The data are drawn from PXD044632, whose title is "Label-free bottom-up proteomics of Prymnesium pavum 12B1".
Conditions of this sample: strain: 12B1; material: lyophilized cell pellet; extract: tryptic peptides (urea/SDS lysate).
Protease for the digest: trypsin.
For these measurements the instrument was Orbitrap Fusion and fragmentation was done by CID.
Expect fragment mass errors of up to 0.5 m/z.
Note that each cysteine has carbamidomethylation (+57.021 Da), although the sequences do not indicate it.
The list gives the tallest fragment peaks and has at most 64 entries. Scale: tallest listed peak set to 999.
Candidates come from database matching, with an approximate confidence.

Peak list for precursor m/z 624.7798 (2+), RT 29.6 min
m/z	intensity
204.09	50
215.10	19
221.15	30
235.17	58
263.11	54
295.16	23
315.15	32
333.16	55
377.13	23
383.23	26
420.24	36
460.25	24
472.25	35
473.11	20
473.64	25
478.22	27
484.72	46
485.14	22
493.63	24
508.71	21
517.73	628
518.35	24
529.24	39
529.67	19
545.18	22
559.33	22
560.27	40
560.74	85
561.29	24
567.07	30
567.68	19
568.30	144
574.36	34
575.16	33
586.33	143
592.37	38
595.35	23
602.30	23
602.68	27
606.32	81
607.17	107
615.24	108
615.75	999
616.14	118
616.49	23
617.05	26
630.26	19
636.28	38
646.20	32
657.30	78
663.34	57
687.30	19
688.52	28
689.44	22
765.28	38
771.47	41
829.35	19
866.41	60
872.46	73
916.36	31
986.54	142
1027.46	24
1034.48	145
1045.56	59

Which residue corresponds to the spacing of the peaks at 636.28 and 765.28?
The spacing of 129.00 matches glutamate (E), whose residue mass is 129.04.

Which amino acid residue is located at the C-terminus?
Lysine (K).

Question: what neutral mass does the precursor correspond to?
From (m/z − 1.00728) × 2 we get 1247.545 Da.

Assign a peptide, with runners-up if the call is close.
1. (ac)-ATPATEDTSEGK, 99%

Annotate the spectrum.
204.09 (y2) | 333.16 (y3) | 420.24 (y4) | 636.28 (y6) | 765.28 (y7) | 866.41 (y8) | 1034.48 (y10) | 517.73 (y10^2) | 568.30 (y11^2) | 215.10 (b2) | 383.23 (b4) | 829.35 (b8) | 916.36 (b9) | 1045.56 (b10) | 315.15 (y3-H2O) | 595.35 (b6-H2O) | 1027.46 (b10-H2O) | 615.75 (prec-H2O^2)

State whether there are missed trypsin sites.
Missed cleavages: none.